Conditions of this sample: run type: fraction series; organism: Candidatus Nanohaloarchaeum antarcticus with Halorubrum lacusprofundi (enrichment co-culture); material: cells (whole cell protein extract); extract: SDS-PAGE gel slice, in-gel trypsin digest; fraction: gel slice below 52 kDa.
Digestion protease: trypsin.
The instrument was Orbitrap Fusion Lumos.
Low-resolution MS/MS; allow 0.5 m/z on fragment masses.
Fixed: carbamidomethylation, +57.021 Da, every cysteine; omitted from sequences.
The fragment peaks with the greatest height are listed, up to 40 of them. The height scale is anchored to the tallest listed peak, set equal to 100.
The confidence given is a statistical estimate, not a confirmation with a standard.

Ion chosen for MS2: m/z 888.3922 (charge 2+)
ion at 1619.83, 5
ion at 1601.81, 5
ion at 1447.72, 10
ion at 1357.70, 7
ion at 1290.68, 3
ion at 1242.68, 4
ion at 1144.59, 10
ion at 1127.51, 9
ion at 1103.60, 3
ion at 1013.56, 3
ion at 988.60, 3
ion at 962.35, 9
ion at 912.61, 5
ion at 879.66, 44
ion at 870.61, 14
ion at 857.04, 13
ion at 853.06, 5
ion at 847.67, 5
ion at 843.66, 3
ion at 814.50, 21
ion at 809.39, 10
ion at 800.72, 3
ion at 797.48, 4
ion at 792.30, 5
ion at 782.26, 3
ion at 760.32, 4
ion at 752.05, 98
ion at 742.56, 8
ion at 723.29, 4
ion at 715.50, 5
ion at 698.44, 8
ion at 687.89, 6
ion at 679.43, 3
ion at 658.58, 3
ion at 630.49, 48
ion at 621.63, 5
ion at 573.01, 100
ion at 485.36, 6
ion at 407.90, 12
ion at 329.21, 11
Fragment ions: y(11)^2 573.01, y(15)^2 752.05, y(12)^2 630.49, precursor-H2O^2 879.66, y(7) 814.50, y(3) 329.21, y(16)^2 809.39, b(15) 1447.72, y(11) 1144.59, y(11)-NH3 1127.51, b(11) 962.35, y(6)-NH3 698.44, y(13)-NH3 1357.70, y(4) 485.36, y(13)^2 687.89, y(17)^2 853.06, y(6) 715.50, b(17) 1601.81, y(8)-NH3 912.61, y(7)-NH3 797.48, y(12)-NH3 1242.68, y(14)^2 723.29, y(9)-NH3 1013.56
Putative IDs:
1) ASDGADDGGTDVTERPGR (confident)
Chemical formula: C68H110N24O32
Theoretical neutral mass: 1774.7718 Da
Precursor mass error: -1.1 ppm
Intensity explained: 82%
Bond coverage: 12 of 17
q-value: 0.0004
Neutral mass: 1774.770 Da
Order taken from the database: G8-D11, T13-E14, P16-G17